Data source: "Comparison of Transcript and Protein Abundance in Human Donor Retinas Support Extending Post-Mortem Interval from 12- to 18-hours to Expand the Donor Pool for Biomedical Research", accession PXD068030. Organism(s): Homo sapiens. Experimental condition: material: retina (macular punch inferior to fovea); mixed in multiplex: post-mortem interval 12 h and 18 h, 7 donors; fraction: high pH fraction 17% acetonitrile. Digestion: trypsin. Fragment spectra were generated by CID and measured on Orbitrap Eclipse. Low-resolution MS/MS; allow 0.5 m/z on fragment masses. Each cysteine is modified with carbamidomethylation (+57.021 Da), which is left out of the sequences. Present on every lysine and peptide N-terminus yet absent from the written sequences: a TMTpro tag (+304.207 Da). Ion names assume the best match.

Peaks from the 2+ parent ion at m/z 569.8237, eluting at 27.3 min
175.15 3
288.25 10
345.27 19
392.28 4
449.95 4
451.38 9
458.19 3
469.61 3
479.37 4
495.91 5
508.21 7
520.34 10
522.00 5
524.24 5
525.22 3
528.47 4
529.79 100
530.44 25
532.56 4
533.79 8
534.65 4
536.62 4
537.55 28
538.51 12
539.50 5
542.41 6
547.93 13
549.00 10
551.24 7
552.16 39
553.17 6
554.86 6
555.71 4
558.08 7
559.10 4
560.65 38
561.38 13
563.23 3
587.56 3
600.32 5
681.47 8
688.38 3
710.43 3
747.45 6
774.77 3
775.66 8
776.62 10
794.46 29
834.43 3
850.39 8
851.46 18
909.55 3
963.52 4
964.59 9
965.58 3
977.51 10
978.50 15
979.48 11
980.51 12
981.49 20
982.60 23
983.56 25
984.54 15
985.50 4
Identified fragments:
y(1) 175.15
y(2) 288.25
y(3) 345.27
y(7) 747.45
b(1) 392.28
b(2) 479.37
b(5) 794.46
b(6) 851.46
b(7) 964.59
y(5)-NH3 542.41
a(2) 451.38
precursor-H2O²⁺ 560.65
b(7) 13C 965.58
ID: SSTVDGLR
Posterior probability: 45%
Could also be: SSVSEGIR, 20%
Different peptides fit this precursor.
Measured neutral mass: 1137.633 Da